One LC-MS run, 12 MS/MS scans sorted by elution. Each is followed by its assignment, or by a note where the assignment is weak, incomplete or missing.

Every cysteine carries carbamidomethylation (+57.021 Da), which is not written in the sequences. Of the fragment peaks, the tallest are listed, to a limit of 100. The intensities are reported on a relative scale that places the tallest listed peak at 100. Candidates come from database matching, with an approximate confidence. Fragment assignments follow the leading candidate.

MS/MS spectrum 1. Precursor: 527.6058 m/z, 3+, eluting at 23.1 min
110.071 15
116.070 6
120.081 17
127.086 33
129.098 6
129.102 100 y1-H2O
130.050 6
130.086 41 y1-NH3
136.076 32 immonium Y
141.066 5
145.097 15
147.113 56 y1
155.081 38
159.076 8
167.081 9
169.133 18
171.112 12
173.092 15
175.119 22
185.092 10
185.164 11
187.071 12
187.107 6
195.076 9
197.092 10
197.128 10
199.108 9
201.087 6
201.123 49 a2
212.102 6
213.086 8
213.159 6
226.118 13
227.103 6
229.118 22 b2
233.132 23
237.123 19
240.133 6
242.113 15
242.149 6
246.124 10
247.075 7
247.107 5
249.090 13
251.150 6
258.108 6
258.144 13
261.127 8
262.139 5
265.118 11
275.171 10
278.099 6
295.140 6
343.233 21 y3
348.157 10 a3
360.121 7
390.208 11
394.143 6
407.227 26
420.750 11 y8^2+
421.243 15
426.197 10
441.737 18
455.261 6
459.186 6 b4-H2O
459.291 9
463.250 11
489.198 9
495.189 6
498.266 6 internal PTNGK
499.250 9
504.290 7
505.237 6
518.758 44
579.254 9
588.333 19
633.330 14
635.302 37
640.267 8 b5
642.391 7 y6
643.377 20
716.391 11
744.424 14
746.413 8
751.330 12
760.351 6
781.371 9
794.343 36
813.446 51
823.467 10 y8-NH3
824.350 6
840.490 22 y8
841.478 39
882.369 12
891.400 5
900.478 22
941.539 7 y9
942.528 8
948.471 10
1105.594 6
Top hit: VEM[Oxidation]TYTPTNGKPVK [0.90]
Calculated mass: 1579.7916 Da
Protein: Isocitrate dehydrogenase [NADP] (IDH1, A0A671YFF8)
Neutral mass: 1579.796 Da
Residues the ladder does not order: V1-E2, M3-Y5, P7-T8, N9-K11, P12-V13
Apparently also in the isolation window: MDAEGESDLENSRK (3+), giving b2 247.075, y4 504.290, y5 633.330, y6 746.413, y8 948.471

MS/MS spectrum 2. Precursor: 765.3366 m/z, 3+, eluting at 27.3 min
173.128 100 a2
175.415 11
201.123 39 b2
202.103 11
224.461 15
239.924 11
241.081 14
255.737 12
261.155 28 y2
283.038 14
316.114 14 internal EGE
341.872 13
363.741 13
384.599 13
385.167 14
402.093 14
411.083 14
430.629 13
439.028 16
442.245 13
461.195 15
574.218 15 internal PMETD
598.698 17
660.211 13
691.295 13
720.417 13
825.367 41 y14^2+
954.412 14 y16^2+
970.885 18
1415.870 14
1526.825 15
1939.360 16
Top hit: TVEGEEPMETDQTAKEEENK [0.60]
Neutral mass: 2292.988 Da

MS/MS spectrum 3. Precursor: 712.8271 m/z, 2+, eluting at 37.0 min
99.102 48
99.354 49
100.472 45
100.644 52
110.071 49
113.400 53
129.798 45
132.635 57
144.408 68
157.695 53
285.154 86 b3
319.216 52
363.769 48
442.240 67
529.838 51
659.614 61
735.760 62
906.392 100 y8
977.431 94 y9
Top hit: LGNYAGAVQDCEK [0.90]
Calculated mass: 1423.6402 Da
Protein: Small glutamine-rich tetratricopeptide repeat-containing protein alpha (SGTA, A0A671UIG8)
Neutral mass: 1423.640 Da
Residues the ladder does not order: L1-N3, G6-K13

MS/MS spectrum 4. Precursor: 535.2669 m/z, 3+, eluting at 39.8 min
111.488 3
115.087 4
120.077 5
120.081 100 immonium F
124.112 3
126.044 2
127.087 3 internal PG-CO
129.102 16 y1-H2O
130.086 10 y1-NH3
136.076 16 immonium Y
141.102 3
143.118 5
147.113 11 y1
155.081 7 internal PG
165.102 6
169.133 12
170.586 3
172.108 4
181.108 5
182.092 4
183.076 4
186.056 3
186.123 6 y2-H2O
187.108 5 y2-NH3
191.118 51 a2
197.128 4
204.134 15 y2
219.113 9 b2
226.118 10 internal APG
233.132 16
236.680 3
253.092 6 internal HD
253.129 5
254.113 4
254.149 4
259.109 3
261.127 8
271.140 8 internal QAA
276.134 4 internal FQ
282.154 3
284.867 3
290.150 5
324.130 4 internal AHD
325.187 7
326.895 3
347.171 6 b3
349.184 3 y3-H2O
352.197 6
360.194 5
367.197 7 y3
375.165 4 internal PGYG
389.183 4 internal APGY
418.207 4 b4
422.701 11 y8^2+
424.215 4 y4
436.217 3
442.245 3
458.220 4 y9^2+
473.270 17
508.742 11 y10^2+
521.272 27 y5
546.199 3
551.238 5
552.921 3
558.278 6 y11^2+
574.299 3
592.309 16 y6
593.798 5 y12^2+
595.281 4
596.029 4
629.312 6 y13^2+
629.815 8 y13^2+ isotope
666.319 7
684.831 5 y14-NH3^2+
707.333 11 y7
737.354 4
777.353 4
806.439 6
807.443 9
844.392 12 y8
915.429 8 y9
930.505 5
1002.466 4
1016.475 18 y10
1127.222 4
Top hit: AFQAAVTAHDAPGYGK [0.99]
Calculated mass: 1602.7791 Da
Protein: Nipsnap homolog 3A (C. elegans) (NIPSNAP3B, A0A671TW62)
Neutral mass: 1602.779 Da
Residues the ladder does not order: A1-F2

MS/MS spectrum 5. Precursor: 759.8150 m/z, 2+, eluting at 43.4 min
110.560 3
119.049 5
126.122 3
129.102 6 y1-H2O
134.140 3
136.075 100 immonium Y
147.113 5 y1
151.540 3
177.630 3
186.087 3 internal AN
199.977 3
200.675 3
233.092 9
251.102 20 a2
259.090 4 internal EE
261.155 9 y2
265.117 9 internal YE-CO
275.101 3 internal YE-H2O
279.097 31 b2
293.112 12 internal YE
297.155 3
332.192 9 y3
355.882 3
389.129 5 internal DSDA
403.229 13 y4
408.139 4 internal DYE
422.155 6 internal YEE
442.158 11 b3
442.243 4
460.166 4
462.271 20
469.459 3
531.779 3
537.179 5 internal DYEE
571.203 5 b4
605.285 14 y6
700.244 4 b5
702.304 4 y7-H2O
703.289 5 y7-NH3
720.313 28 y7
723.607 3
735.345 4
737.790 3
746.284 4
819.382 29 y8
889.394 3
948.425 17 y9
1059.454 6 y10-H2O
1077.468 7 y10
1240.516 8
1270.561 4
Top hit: YDYEEVDSDAANK [0.99]
Calculated mass: 1517.6158 Da
Protein: Phosphoglucomutase 1 (efcab7, A0A671W646)
Neutral mass: 1517.615 Da
Residues the ladder does not order: Y1-D2, S8-D9

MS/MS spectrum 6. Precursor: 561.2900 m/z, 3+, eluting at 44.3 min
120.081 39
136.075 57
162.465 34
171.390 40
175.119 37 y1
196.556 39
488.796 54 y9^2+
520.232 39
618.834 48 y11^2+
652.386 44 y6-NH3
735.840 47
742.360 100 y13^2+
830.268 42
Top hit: VVSCMEHAVAAVRPR [0.90]
Calculated mass: 1680.8552 Da
Protein: Dehydrogenase/reductase 9 (DHRS9, A0A671UUN0)
Neutral mass: 1680.848 Da
Residues the ladder does not order: S3-C4, M5-E6, H7-P14

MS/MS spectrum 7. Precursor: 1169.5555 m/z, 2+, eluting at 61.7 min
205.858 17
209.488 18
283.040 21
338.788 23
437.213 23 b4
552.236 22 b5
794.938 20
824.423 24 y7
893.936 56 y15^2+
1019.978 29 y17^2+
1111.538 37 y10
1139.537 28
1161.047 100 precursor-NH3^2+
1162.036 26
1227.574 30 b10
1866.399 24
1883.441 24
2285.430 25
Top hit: LGEHDIYRNEGTEQFISSSR [0.90]
Calculated mass: 2337.0986 Da
Neutral mass: 2337.096 Da
Residues the ladder does not order: L1-E3, I6-E10, G11-E13, Q14-R20

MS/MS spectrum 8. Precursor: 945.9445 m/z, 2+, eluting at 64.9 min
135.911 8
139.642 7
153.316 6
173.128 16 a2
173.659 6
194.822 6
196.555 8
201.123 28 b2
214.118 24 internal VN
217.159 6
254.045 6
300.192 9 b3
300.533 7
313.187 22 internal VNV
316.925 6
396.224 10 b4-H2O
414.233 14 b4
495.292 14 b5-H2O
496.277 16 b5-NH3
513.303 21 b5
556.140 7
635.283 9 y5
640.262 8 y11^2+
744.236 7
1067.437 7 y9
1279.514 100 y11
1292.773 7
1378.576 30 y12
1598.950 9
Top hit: SIVNVVPDSSEETEEEK [0.90]
Calculated mass: 1889.8742 Da
Protein: Hsp90 co-chaperone Cdc37 (CDC37, A0A671V4U5)
Neutral mass: 1889.874 Da
Residues the ladder does not order: S1-I2, P7-D8, S9-E12, T13-K17

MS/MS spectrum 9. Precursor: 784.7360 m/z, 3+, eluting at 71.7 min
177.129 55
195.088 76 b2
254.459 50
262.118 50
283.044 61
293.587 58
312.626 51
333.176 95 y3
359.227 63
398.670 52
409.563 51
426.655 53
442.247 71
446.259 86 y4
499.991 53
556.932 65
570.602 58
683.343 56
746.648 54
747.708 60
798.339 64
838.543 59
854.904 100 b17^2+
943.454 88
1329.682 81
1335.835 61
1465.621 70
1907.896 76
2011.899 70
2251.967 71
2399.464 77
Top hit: HGPVGLVHVDAHADTSDVVLGEK [0.60]
Neutral mass: 2351.186 Da

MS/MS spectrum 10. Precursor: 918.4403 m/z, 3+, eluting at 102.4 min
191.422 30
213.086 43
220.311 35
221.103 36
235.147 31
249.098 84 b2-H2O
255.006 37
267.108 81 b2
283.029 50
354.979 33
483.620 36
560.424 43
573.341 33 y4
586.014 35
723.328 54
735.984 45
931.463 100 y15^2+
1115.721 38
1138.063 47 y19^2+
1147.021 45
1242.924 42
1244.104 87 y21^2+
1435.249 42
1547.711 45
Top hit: EHPDVQGEPIEDLYETVNDREIR [0.60]
Neutral mass: 2752.299 Da

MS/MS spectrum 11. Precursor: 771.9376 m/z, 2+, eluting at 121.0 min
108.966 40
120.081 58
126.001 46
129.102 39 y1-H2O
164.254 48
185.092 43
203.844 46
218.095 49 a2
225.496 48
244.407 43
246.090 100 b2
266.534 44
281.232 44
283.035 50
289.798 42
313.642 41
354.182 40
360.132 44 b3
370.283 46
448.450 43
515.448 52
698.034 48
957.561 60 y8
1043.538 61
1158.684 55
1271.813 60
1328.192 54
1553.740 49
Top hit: NMNLLNTQLQILK [0.90]
Calculated mass: 1541.8599 Da
Protein: Bactericidal permeability-increasing protein (LOC115583869, A0A671Z349)
Neutral mass: 1541.861 Da
Residues the ladder does not order: N1-M2, N6-K13

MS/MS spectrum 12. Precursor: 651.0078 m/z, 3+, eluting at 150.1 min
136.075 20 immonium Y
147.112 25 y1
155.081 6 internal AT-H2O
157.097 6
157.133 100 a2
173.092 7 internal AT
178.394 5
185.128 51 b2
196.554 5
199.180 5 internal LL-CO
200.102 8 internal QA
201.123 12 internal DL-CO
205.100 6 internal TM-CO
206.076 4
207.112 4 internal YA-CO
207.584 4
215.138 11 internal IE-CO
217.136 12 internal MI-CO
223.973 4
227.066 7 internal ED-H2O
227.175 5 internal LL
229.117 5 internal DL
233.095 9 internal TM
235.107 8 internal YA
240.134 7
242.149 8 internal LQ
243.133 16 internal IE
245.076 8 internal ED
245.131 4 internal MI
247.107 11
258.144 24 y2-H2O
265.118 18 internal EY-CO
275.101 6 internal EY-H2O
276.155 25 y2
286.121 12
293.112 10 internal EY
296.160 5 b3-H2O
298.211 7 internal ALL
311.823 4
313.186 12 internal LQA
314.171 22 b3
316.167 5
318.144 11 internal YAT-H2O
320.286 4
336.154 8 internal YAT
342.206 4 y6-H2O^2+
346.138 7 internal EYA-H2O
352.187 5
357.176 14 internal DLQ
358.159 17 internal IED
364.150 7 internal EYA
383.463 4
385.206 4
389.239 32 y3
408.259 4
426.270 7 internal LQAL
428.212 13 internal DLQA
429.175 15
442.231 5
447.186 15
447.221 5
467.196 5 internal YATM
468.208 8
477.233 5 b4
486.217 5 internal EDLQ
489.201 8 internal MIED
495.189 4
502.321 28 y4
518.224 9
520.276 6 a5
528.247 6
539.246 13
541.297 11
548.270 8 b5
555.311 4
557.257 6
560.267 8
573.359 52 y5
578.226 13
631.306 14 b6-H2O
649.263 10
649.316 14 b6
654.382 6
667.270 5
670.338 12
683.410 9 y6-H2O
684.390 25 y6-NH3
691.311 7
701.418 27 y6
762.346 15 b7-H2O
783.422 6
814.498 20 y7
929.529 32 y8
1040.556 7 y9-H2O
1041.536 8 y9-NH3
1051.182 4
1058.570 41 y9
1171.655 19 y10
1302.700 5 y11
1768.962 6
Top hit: AIEYATMIEDLQALLEK [0.99]
Calculated mass: 1950.0020 Da
Protein: Carboxypeptidase A1 (CPA1, A0A671V097)
Neutral mass: 1950.002 Da
Residues the ladder does not order: A1-I2

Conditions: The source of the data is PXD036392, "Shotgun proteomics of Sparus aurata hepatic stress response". Biological source: Sparus aurata. Proteolytic enzyme: trypsin. For these measurements the instrument was Q Exactive.